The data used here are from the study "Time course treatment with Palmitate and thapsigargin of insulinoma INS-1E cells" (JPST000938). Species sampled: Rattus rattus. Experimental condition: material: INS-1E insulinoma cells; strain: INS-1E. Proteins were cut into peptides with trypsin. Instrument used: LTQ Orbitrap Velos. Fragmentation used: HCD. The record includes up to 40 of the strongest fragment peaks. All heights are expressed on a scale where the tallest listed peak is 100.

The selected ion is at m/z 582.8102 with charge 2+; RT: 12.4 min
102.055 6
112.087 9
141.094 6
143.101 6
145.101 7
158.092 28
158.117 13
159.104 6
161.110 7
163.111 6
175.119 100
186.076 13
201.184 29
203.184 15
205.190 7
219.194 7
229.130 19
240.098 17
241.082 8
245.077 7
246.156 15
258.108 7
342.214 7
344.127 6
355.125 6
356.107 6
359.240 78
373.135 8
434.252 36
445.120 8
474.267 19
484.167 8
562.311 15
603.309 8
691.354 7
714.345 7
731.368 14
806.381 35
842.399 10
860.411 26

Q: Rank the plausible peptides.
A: [iTRAQ8plex]-EQEDLAR (99%)

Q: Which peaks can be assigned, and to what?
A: 102.055 (imm. E) | 112.087 (imm. R-NH3) | 158.092 (y1-NH3) | 175.119 (y1) | 229.130 (y2-NH3) | 240.098 (internal QE-H2O) | 245.077 (internal ED) | 246.156 (y2) | 258.108 (internal QE) | 342.214 (y3-NH3) | 355.125 (internal QED-H2O) | 359.240 (y3) | 373.135 (internal QED) | 434.252 (b1) | 474.267 (y4) | 562.311 (b2) | 603.309 (y5) | 691.354 (b3) | 714.345 (y6-NH3) | 731.368 (y6) | 806.381 (b4)

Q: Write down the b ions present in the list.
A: b1, b2, b3 and b4.

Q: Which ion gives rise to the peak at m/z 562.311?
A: The peak at m/z 562.311 is b2: the first 2 residues (EQ), charge 1+.

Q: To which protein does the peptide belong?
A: ADP-ribosylation factor GTPase-activating protein 3 (Arfgap3, Q4KLN7, Rattus norvegicus), residues 258 to 264; number of other genes with the same peptide: 1.

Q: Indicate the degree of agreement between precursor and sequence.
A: Theory gives m/z 582.8117; the error is then -2.6 ppm.